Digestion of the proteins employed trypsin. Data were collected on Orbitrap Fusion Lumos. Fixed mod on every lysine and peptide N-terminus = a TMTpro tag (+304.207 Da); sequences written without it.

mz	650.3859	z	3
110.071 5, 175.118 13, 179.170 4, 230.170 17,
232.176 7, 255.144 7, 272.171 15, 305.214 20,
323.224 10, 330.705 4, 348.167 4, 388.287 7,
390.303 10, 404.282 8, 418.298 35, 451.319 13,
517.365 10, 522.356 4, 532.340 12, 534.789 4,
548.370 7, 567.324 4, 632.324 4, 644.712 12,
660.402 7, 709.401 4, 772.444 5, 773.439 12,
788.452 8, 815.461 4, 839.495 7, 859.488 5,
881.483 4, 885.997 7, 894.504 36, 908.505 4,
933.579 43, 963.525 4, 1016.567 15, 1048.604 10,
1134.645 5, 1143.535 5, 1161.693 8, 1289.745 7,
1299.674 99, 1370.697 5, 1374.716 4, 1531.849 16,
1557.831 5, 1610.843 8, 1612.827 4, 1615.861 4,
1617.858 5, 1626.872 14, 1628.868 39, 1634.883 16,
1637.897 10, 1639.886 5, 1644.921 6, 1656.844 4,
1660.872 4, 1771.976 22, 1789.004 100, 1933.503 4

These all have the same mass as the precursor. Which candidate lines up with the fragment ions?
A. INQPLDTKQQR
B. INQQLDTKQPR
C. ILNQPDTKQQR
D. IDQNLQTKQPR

Selected: B, INQQLDTKQPR. Ion types: b and y; matched: 7 for A, 14 for B, 3 for C and 7 for D.

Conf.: 99%
Labelled peaks:
175.118,y1
272.171,y2
933.579,y5
1048.604,y6
1161.693,y7
1289.745,y8
709.401,y9^2
1531.849,y10
418.298,b1
532.340,b2
660.402,b3
788.452,b4
1016.567,b6
839.495,b9^2
255.144,y2-NH3
390.303,a1
644.712,parent-NH3^3
305.214,whole tag